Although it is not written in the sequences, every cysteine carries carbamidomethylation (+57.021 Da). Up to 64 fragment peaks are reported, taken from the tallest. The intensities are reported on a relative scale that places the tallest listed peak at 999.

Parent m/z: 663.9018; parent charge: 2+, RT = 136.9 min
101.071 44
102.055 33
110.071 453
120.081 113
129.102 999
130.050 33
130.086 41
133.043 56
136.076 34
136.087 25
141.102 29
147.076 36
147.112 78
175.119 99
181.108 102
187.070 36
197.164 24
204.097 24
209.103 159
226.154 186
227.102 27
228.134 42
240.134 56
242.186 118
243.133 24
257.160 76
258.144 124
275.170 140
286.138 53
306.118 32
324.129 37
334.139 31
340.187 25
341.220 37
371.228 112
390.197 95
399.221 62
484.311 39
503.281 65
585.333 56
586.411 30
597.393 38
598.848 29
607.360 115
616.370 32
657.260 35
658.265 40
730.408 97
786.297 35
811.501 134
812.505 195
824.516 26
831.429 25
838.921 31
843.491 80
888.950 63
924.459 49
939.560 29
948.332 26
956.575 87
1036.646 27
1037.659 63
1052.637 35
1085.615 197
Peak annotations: 101.07 = imm Q; 102.06 = imm E; 129.10 = y1-H2O; 130.09 = y1-NH3; 147.11 = y1; 242.19 = b2; 257.16 = y2-H2O; 258.14 = y2-NH3; 275.17 = y2; 341.22 = LIN internal; 371.23 = b3; 390.20 = y3; 484.31 = b4; 503.28 = y4; 597.39 = b5; 598.85 = y10-NH3++; 607.36 = y10++; 616.37 = y5; 730.41 = y6; 824.52 = b7; 843.49 = y7; 956.58 = y8; 1052.64 = b9; 1085.62 = y9
Proposed sequence: IKELINIIDQK (0.99)
Mods: none | Error: -2.1 ppm | Explained intensity: 51% | Cleavages seen: 10 of 10 | Neutral mass: 1325.789 Da | Order not fixed by the main ion series: none

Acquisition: This one is from Homo sapiens. Experimental condition: strain: K562; treatment: none (nuclear proteome); extract: nuclear extract, FASP digest; method: label-free, SAX fractionation; fraction: SAX pH 8. The digestion used trypsin. Fragmentation was done with HCD.